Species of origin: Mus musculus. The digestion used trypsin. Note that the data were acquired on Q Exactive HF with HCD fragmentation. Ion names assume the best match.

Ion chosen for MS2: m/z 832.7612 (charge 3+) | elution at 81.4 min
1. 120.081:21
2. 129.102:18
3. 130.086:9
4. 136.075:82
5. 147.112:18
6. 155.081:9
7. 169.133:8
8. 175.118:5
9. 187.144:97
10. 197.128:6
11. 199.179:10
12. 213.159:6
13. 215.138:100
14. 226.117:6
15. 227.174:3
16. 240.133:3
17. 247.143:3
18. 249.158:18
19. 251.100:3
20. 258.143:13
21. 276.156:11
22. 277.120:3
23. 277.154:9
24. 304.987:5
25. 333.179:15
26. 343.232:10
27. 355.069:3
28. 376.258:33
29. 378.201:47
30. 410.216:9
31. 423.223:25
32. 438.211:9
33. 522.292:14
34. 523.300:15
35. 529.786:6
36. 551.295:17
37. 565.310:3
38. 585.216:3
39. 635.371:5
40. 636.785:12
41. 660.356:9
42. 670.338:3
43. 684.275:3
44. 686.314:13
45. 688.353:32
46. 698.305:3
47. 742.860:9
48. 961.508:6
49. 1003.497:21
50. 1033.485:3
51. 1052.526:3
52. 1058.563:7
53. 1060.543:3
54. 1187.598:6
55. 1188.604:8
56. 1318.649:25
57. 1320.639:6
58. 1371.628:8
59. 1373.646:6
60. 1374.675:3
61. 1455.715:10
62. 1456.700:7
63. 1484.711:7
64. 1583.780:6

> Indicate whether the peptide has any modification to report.
Negative.

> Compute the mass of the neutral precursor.
Subtract 1.00728 from the m/z and multiply the result by 3: 2495.262 Da.

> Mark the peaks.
{"147.112": "y1 +K", "276.156": "y2 +E", "423.223": "y3 +F", "522.292": "y4 +V", "635.371": "y5 +I", "1318.649": "y11", "1455.715": "y12 +H", "1003.497": "y17++", "215.138": "b2 +TL", "378.201": "b3 +Y", "129.102": "y1-H2O", "130.086": "y1-NH3", "258.143": "y2-H2O", "197.128": "b2-H2O", "187.144": "a2", "155.081": "internal PG", "213.159": "internal VI", "247.143": "internal VF", "249.158": "internal LY-CO", "277.120": "internal FE", "277.154": "internal LY", "438.211": "internal PGPW", "551.295": "internal PGPWL", "585.216": "internal PEDNE", "688.353": "internal PGPWLH", "120.081": "F immonium", "136.075": "Y immonium"}

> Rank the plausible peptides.
TLYLPGPWLHPEDNEVIVFEK (secure)

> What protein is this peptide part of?
Beta-galactosidase-1-like protein 3 (Glb1l3, A2RSQ1), residues 594 to 614.

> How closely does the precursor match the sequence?
The calculated m/z equals 832.7652; accordingly, the error equals -4.8 ppm.

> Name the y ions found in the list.
y1, y2, y3, y4, y5, y11, y12 and y17.